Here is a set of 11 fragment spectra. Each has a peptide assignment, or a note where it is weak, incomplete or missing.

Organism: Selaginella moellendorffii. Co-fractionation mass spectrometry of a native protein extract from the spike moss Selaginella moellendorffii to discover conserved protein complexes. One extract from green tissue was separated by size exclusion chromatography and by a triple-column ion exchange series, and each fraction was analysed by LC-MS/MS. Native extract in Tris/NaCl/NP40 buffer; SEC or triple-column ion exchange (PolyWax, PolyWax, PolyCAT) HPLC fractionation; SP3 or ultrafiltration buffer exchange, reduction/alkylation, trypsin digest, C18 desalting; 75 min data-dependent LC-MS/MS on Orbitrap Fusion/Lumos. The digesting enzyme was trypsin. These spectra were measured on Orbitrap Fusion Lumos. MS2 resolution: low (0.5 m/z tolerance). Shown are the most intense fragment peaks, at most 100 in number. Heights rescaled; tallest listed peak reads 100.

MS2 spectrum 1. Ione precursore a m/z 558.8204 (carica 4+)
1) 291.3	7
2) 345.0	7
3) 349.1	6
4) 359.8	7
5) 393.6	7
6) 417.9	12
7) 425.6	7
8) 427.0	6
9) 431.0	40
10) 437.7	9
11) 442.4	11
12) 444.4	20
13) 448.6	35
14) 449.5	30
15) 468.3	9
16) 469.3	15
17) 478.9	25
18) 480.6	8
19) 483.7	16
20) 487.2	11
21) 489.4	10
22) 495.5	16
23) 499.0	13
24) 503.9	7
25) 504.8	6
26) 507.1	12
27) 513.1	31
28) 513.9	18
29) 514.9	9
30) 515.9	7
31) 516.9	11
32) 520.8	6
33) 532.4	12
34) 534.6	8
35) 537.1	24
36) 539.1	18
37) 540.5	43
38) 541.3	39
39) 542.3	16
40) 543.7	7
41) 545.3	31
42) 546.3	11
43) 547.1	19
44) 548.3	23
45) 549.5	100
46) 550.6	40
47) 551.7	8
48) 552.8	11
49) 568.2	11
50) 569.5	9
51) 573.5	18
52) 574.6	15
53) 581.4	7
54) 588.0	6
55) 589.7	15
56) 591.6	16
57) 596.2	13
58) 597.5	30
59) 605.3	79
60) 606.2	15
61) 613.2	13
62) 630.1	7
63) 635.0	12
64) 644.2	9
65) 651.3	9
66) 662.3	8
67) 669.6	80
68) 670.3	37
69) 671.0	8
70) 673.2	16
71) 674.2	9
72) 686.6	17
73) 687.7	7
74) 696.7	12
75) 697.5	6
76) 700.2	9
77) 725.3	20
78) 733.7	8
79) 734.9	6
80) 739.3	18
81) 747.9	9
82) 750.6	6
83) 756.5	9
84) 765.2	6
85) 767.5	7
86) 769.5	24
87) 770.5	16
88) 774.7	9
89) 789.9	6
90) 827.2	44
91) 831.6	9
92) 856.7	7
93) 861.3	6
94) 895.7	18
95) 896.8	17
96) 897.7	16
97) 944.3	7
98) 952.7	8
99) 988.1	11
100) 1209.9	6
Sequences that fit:
  SKHDLDAQEALKPLIEIALK (confident)
Calculated mass: 2231.2525 Da; Precursor error: -0.0 ppm; Backbone bonds with an ion: 8 of 19; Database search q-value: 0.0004
Matched peaks: 291.3 (b5 2+); 444.4 (y4); 448.6 (b8 2+); 468.3 (b4); 569.5 (y10 2+); 573.5 (y5); 581.4 (b5); 669.6 (y12 2+); 686.6 (y6); 687.7 (y6 isotope); 733.7 (y13 2+); 767.5 (b7)

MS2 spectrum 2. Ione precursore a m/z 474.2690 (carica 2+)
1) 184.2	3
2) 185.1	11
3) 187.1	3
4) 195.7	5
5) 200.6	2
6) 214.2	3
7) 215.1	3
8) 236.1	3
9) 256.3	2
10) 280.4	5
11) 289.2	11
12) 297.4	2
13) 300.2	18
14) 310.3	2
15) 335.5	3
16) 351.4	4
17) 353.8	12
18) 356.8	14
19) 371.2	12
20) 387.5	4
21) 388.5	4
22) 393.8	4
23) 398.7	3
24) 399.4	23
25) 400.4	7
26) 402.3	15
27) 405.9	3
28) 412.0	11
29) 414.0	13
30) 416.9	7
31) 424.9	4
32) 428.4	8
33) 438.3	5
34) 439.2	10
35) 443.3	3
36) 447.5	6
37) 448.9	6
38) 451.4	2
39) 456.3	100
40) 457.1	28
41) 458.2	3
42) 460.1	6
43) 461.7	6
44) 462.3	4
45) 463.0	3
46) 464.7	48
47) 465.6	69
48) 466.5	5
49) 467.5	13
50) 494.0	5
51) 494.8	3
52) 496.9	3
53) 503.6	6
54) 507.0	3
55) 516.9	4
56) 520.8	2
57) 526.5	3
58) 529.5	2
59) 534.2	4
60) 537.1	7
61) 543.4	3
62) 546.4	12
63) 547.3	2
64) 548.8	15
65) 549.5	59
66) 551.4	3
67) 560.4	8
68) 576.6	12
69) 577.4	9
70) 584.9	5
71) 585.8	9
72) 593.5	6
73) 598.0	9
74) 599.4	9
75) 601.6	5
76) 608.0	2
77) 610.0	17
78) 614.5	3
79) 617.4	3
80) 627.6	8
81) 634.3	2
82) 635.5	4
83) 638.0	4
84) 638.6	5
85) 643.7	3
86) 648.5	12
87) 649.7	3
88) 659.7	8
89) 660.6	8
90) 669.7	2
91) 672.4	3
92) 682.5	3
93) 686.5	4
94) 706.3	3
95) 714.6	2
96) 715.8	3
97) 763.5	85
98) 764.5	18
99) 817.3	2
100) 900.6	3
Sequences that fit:
  ALDVFLNR (confident)
Calculated mass: 946.5236 Da; Precursor error: -0.2 ppm; Backbone bonds with an ion: 5 of 7; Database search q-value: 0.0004
Matched peaks: 185.1 (b2); 289.2 (y2); 300.2 (b3); 399.4 (b4); 400.4 (b4 isotope); 402.3 (y3); 465.6 (parent-H2O 2+); 546.4 (b5); 547.3 (b5 isotope); 549.5 (y4); 648.5 (y5); 763.5 (y6); 764.5 (y6 isotope)

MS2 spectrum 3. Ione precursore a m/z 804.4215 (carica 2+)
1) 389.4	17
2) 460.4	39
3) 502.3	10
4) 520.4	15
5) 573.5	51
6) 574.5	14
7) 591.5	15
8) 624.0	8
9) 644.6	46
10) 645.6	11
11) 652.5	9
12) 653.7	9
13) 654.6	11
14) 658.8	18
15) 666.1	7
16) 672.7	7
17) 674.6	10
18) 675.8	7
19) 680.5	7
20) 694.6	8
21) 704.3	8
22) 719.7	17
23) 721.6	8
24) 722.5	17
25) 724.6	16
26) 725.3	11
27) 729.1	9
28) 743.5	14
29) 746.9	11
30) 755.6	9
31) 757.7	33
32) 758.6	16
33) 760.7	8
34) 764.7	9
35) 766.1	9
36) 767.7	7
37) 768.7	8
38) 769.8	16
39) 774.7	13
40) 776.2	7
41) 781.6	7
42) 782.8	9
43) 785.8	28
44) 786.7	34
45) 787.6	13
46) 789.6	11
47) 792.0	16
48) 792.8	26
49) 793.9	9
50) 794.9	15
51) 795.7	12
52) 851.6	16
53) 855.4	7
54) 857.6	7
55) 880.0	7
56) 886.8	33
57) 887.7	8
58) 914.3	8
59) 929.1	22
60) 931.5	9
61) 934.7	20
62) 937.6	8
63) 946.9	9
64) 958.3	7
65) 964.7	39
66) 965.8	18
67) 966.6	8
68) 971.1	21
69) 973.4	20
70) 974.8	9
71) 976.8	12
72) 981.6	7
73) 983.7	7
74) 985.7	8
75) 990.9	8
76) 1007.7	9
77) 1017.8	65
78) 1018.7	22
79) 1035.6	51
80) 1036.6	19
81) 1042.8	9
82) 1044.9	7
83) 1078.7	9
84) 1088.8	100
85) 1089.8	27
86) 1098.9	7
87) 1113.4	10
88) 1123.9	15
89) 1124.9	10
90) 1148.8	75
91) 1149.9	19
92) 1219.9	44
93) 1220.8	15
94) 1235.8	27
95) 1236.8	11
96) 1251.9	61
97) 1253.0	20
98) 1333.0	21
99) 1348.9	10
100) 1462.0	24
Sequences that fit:
  GDALYAMELALALEK (confident)
Calculated mass: 1606.8276 Da; Precursor error: +0.5 ppm; Backbone bonds with an ion: 12 of 14; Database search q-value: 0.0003
Matched peaks: 389.4 (y3); 460.4 (y4); 502.3 (b5-H2O); 520.4 (b5); 573.5 (b6-H2O or y5); 591.5 (b6); 644.6 (y6); 645.6 (y6 isotope); 722.5 (b7); 757.7 (y7); 758.6 (y7 isotope); 776.2 (y14 2+); 851.6 (b8); 886.8 (y8); 887.7 (y8 isotope); 964.7 (b9); 965.8 (b9 isotope); 1017.8 (y9); 1018.7 (y9 isotope); 1035.6 (b10); 1036.6 (b10 isotope); 1088.8 (y10); 1089.8 (y10 isotope); 1148.8 (b11); 1149.9 (b11 isotope); 1219.9 (b12); 1220.8 (b12 isotope); 1251.9 (y11); 1253.0 (y11 isotope); 1333.0 (b13); 1462.0 (b14)

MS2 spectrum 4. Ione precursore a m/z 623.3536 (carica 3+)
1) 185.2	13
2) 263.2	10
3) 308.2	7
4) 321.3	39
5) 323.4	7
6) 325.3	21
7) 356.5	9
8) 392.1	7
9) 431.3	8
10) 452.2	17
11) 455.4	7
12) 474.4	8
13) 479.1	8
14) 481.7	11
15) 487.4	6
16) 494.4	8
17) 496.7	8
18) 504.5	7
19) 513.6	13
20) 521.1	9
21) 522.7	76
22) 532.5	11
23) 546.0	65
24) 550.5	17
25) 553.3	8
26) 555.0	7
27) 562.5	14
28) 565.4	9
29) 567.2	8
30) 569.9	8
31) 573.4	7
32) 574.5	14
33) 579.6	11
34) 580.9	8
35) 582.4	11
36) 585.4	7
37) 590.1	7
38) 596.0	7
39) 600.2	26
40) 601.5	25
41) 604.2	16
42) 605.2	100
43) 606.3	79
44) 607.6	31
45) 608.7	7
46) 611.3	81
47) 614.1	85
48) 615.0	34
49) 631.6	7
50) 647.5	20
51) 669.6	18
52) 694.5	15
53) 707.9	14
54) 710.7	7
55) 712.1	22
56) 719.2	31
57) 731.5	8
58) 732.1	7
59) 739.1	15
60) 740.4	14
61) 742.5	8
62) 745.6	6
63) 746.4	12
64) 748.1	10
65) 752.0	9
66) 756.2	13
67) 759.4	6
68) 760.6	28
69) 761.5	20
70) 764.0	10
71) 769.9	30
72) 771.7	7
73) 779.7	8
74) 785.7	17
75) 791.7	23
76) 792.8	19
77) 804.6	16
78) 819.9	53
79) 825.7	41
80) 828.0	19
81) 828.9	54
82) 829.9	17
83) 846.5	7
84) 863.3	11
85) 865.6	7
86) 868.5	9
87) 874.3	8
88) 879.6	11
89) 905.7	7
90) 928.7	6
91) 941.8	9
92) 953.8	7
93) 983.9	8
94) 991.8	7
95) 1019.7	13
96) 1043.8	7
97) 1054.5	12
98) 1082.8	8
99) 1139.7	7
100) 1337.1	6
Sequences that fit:
  VIVVDSVLPSVLDTGAGAR (probable)
Calculated mass: 1867.0415 Da; Precursor error: -1.3 ppm; Backbone bonds with an ion: 7 of 18; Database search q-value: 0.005
Matched peaks: 185.2 (a2); 431.3 (y5); 496.7 (b10-H2O 2+); 513.6 (y11-H2O 2+); 522.7 (y11 2+); 532.5 (y6); 546.0 (b11-H2O 2+); 555.0 (b11 2+); 611.3 (b12 2+); 647.5 (y7); 694.5 (b7-H2O); 710.7 (b14-H2O 2+); 739.1 (b15-H2O 2+); 742.5 (y8-H2O); 748.1 (b15 2+); 760.6 (y8); 825.7 (b8); 828.9 (y17 2+); 928.7 (y10-H2O); 991.8 (b10-H2O); 1043.8 (y11); 1139.7 (y12-NH3); 1337.1 (b13)

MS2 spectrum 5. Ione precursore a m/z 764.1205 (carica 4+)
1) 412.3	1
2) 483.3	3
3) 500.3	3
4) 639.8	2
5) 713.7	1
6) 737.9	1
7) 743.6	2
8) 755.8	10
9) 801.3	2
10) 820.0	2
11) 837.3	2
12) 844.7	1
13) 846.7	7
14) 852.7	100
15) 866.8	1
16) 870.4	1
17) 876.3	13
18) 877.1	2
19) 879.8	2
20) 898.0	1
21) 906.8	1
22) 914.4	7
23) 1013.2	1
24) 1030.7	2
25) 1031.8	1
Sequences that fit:
  AGDANAPGGGTIENAPHGTVHVWTGSAAAPNR (unlikely)
  AGDANAPGGGTLENAPHGTVHVWTGSAAAPNR (unlikely)
Matched peaks, assuming the first: 483.3 (b6-NH3); 500.3 (b6)

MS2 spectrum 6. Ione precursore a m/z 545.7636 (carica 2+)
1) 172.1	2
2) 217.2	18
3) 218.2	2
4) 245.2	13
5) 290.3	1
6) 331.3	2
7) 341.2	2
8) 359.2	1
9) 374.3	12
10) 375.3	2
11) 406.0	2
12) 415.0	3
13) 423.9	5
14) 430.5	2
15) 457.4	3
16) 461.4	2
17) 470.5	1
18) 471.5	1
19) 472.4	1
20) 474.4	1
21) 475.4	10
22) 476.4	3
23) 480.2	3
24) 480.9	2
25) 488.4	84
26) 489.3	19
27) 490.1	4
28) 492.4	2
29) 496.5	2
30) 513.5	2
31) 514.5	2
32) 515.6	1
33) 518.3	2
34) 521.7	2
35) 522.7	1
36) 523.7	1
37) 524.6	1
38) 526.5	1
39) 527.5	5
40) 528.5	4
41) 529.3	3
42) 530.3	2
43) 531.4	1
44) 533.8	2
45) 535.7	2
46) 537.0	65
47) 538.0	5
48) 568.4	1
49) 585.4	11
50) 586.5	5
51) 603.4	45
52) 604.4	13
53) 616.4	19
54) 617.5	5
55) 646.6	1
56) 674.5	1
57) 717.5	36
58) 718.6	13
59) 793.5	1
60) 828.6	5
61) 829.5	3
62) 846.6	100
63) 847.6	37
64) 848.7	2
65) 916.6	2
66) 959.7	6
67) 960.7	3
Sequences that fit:
  MIETQPTDR (confident)
Calculated mass: 1089.5125 Da; Precursor error: +0.2 ppm; Backbone bonds with an ion: 6 of 8; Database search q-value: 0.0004
Matched peaks: 217.2 (a2); 245.2 (b2); 374.3 (b3); 375.3 (b3 isotope); 423.9 (y7 2+); 457.4 (b4-H2O); 475.4 (b4); 476.4 (b4 isotope); 488.4 (y4); 489.3 (y4 isotope); 537.0 (parent-H2O 2+); 585.4 (b5-H2O); 586.5 (b5-H2O isotope); 603.4 (b5); 604.4 (b5 isotope); 616.4 (y5); 617.5 (y5 isotope); 717.5 (y6); 718.6 (y6 isotope); 828.6 (y7-H2O); 846.6 (y7); 847.6 (y7 isotope); 916.6 (b8); 959.7 (y8); 960.7 (y8 isotope)

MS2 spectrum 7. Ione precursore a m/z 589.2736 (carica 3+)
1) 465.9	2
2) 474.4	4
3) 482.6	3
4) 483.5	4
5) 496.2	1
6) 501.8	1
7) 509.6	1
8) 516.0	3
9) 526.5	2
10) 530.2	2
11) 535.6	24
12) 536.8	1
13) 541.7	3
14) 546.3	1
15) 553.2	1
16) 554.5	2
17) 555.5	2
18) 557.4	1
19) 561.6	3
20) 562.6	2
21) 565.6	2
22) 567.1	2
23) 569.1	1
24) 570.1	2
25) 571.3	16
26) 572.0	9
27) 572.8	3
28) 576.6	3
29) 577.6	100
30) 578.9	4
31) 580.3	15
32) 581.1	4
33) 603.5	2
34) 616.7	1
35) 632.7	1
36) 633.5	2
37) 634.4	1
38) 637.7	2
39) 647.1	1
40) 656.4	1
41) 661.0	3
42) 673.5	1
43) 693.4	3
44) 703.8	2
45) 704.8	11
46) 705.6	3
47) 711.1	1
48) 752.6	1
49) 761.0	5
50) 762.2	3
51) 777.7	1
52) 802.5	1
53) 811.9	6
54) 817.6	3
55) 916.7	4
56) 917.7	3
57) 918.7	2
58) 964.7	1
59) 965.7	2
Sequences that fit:
  GSTLSFHGSDDTSEAVR (probable)
Calculated mass: 1764.7915 Da; Precursor error: +4.2 ppm; Backbone bonds with an ion: 4 of 16; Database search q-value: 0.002
Matched peaks: 474.4 (y4); 535.6 (y15-H2O 3+ or y15-NH3 3+); 661.0 (y12 2+); 704.8 (y13 2+); 761.0 (y14 2+)

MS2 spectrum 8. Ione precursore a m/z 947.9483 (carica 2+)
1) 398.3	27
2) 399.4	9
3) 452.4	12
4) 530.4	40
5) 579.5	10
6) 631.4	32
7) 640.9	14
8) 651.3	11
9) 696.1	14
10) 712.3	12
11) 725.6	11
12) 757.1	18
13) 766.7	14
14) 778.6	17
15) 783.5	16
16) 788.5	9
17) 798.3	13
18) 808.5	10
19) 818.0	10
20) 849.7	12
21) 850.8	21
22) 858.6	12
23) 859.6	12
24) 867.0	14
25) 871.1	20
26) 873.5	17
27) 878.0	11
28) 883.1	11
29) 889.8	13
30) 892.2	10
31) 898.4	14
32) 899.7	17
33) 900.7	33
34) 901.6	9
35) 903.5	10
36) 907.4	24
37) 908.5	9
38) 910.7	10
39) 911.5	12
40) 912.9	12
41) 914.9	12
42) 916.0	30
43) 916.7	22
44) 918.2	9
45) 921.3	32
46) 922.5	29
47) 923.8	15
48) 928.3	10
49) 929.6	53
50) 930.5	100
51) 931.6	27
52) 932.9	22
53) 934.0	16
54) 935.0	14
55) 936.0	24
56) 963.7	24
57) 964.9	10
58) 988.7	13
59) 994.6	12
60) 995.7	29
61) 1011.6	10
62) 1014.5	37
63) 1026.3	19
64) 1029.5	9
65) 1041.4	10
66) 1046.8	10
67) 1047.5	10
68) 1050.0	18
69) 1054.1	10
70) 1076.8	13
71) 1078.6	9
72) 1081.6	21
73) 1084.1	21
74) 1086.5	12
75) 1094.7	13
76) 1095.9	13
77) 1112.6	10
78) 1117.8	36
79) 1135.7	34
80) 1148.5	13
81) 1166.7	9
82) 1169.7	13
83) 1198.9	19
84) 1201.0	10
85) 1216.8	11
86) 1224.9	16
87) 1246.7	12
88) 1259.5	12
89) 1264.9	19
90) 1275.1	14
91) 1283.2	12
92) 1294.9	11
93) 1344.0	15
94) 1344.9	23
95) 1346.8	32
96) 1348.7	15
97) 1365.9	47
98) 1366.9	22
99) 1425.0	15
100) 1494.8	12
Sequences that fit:
  SLSIAEAM[+15.9949]INAM[+15.9949]TPEER (probable)
Calculated mass: 1893.8812 Da; Precursor error: +0.4 ppm; Backbone bonds with an ion: 8 of 16; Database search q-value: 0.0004
Matched peaks: 530.4 (y4); 631.4 (y5); 778.6 (y6); 849.7 (y7); 963.7 (y8); 964.9 (y8 isotope); 1046.8 (b10); 1076.8 (y9); 1117.8 (b11); 1246.7 (b12-H2O); 1264.9 (b12); 1294.9 (y11); 1365.9 (b13); 1366.9 (b13 isotope); 1494.8 (y13)

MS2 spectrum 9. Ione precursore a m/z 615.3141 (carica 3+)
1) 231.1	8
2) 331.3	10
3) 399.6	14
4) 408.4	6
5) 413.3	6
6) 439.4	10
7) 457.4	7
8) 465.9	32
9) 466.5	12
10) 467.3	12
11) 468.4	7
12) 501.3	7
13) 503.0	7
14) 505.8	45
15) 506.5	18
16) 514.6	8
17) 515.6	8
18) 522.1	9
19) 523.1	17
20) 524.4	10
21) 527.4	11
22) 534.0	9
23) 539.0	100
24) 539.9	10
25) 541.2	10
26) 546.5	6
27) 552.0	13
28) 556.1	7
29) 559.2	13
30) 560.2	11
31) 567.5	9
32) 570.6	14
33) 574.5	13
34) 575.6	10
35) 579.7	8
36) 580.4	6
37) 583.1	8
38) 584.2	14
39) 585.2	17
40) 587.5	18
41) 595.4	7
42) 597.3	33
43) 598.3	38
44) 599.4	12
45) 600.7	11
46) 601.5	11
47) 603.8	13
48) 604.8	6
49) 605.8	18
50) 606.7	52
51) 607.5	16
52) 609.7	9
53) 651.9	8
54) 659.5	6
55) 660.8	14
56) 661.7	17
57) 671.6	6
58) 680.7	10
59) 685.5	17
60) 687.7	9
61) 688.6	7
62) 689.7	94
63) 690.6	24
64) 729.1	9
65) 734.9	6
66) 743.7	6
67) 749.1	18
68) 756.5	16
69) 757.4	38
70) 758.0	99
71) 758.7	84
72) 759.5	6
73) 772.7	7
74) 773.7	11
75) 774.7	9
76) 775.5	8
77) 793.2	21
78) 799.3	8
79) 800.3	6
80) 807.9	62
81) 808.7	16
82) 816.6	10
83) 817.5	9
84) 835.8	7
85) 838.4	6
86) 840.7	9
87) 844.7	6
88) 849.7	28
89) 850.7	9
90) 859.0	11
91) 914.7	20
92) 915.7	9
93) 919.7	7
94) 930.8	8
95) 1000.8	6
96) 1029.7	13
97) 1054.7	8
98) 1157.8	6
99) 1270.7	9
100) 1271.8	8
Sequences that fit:
  TEVHGFAGDDQLKDALK (confident)
Calculated mass: 1842.9112 Da; Precursor error: +5.0 ppm; Backbone bonds with an ion: 14 of 16; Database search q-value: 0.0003
Matched peaks: 231.1 (b2); 331.3 (y3); 408.4 (y7 2+); 465.9 (y8 2+); 467.3 (b4); 505.8 (y14 3+); 524.4 (b5); 539.0 (y15 3+); 552.0 (y10 2+); 574.5 (y5); 579.7 (b11 2+); 587.5 (y11 2+); 609.7 (parent-H2O 3+); 651.9 (y12-H2O 2+); 660.8 (y12 2+); 689.7 (y13 2+); 757.4 (b14 2+); 758.0 (y14 2+); 793.2 (b15 2+); 799.3 (b8); 807.9 (y15 2+); 849.7 (b16 2+); 1270.7 (b12); 1271.8 (b12 isotope)

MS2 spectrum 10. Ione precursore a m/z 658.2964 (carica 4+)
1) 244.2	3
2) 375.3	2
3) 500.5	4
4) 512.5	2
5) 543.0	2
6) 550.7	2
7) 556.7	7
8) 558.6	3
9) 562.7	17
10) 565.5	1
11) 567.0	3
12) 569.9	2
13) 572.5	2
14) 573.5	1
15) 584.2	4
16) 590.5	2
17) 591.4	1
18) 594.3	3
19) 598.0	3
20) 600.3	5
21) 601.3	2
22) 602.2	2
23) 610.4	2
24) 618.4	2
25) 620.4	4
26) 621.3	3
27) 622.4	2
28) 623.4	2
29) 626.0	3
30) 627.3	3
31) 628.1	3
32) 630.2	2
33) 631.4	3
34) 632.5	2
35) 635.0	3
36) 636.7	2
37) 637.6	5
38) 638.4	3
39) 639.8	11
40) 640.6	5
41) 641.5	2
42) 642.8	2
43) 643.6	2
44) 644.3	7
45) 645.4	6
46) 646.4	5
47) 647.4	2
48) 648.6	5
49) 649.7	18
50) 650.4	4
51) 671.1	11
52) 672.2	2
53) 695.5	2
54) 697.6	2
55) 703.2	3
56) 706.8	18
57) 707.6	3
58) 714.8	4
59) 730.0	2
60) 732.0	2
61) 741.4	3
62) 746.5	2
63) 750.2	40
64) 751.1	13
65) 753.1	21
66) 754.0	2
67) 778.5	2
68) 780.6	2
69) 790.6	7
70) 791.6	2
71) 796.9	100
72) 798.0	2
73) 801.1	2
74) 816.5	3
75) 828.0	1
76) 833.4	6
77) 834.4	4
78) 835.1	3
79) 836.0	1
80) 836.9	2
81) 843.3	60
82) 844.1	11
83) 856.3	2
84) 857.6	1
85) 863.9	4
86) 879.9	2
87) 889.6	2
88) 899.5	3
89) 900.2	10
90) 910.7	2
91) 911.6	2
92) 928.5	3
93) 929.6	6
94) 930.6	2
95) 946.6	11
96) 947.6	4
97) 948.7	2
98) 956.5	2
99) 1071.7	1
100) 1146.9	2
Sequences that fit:
  NEMDDDLLWSASDDLGHGFHTVR (confident)
Calculated mass: 2629.1503 Da; Precursor error: +2.3 ppm; Backbone bonds with an ion: 7 of 22; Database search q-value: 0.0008
Matched peaks: 244.2 (b2); 562.7 (y15 3+); 627.3 (y11 2+); 671.1 (y12 2+); 703.2 (b6-NH3); 706.8 (y13 2+); 750.2 (y14 2+); 753.1 (y20 3+ or b20 3+); 833.4 (b7); 843.3 (y15 2+); 899.5 (y16 2+); 946.6 (b8); 947.6 (b8 isotope)

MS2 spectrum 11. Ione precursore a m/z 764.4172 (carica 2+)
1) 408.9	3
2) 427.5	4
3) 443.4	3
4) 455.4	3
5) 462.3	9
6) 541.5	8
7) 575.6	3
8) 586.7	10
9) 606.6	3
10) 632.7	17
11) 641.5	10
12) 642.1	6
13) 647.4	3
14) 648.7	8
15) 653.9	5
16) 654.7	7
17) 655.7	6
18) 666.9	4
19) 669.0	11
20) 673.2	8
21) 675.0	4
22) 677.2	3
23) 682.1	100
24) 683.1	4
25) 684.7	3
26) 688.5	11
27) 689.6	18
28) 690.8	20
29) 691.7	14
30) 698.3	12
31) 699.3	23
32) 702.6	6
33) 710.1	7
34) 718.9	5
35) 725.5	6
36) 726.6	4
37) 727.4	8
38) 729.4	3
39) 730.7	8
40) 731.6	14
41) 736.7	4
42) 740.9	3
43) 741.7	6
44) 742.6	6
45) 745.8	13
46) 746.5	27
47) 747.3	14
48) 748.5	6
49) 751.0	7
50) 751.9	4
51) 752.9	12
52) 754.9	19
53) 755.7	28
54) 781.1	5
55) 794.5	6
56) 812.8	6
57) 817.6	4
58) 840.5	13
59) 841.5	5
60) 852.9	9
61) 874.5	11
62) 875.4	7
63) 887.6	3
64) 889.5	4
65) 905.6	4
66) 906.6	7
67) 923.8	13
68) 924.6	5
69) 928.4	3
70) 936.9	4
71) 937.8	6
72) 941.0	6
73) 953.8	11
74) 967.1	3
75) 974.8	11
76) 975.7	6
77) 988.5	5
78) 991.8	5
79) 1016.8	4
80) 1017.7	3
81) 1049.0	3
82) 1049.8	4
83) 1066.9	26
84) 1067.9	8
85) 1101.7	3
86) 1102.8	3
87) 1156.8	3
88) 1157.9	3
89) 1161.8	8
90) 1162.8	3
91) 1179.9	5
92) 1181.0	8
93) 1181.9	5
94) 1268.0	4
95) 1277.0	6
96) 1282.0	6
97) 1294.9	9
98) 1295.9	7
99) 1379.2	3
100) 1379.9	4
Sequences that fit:
  IAIENIGELLNTVE (confident)
Calculated mass: 1526.8192 Da; Precursor error: +0.4 ppm; Backbone bonds with an ion: 8 of 13; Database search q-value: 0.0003
Matched peaks: 427.5 (b4); 462.3 (y4); 541.5 (b5); 575.6 (y5); 688.5 (y6); 755.7 (parent-H2O 2+); 817.6 (y7); 840.5 (b8); 841.5 (b8 isotope); 874.5 (y8); 875.4 (y8 isotope); 953.8 (b9); 1049.8 (b10-NH3); 1066.9 (b10); 1067.9 (b10 isotope); 1101.7 (y10); 1181.0 (b11); 1181.9 (b11 isotope)